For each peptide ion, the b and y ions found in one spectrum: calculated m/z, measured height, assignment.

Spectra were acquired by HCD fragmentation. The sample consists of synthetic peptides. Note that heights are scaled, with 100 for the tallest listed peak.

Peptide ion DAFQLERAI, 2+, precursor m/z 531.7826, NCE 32
132.102	4 y1
187.071	21 b2
203.139	3 y2
334.140	12 b3
359.240	16 y3
365.216	1 y6^2
438.751	4 y7^2
462.198	4 b4
488.283	46 y4
575.282	2 b5
601.367	100 y5
729.425	64 y6
860.426	4 b7
876.494	20 y7
931.463	2 b8

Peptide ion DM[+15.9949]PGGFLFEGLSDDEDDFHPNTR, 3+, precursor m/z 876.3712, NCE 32
175.119	9 y1
263.070	23 b2
276.167	5 y2
312.664	2 y5^2
390.210	3 y3
443.712	2 y7^2
487.262	100 y4
565.747	3 y9^2
623.260	3 y10^2
624.321	21 y5
724.290	11 y12^2
734.318	3 b7
771.390	18 y6
809.342	18 y14^2
873.864	12 y15^2
886.417	12 y7
947.398	21 y16^2
1001.444	8 y8
1003.940	13 y17^2
1105.985	3 y19^2
1130.486	7 y9
1134.496	6 y20^2
1183.022	30 y21^2
1245.513	8 y10
1360.540	6 y11
1447.572	16 y12
1617.678	9 y14
1893.789	2 y16

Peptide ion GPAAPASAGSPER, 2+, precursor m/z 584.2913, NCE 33
155.081	11 b2
175.119	4 y1
226.119	41 b3
297.156	23 b4
394.208	1 b5
401.214	3 y3
436.217	20 y9^2
465.246	1 b6
471.736	5 y10^2
488.246	2 y4
545.268	9 y5
552.278	2 b7
616.305	6 y6
703.337	15 y7
774.374	9 y8
871.427	100 y9
942.464	7 y10
1013.501	6 y11

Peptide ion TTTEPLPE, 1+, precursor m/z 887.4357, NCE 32
203.103	6 b2
245.113	100 y2
304.150	2 b3
358.197	3 y3
433.193	8 b4
455.250	13 y4
530.246	6 b5
643.330	5 b6

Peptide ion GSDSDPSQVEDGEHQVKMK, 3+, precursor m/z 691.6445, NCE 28
145.061	5 b2
147.113	1 y1
260.088	5 b3
278.153	2 y2
347.120	4 b4
406.248	3 y3
462.147	10 b5
478.753	2 y8^2
600.788	2 y10^2
650.322	4 y11^2
714.351	3 y12^2
757.867	7 y13^2
806.393	100 y14^2
863.907	16 y15^2
907.423	15 y16^2
956.498	5 y8
964.936	16 y17^2
1200.568	4 y10
1299.636	2 y11

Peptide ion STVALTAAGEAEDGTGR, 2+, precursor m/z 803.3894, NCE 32
175.119	6 y1
189.087	8 b2
232.140	6 y2
288.155	27 b3
333.188	1 y3
359.193	40 b4
390.210	58 y4
472.277	6 b5
505.237	14 y5
573.324	4 b6
634.279	12 y6
644.361	3 b7
705.316	31 y7
834.359	16 y8
891.380	100 y9
962.417	87 y10
1033.454	68 y11
1134.502	97 y12
1247.586	29 y13
1318.623	18 y14

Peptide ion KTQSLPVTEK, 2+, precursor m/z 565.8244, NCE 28
147.113	40 y1
230.150	20 b2
276.155	20 y2
358.208	7 b3
377.203	40 y3
501.777	7 y9^2
558.325	40 b5
573.324	100 y5
686.408	13 y6
754.446	27 b7
773.440	47 y7
855.493	13 b8
901.499	53 y8
984.536	33 b9
1002.547	100 y9

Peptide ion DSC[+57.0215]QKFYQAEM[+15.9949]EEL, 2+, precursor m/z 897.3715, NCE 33
132.102	60 y1
203.066	23 b2
261.145	10 y2
363.097	38 b3
390.187	11 y3
465.195	4 b7^2
491.155	46 b4
529.224	14 b8^2
537.222	23 y4
564.743	25 b9^2
619.250	22 b5
629.264	8 b10^2
666.265	6 y5
737.302	5 y6
766.319	100 b6
865.361	6 y7
929.382	58 b7
1057.441	29 b8
1128.478	22 b9
1257.521	15 b10

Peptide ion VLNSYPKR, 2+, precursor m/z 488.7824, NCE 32
175.119	12 y1
213.160	24 b2
303.214	1 y2
325.685	2 y5^2
327.203	4 b3
382.706	17 y6^2
400.267	23 y3
414.235	1 b4
439.248	21 y7^2
563.330	15 y4
650.362	32 y5
764.405	100 y6
877.489	13 y7

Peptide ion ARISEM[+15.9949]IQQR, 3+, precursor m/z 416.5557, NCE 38
175.119	38 y1
228.146	20 b2
303.178	34 y2
341.230	17 b3
428.262	33 b4
431.236	100 y3
544.320	36 y4
557.304	87 b5
704.340	20 b6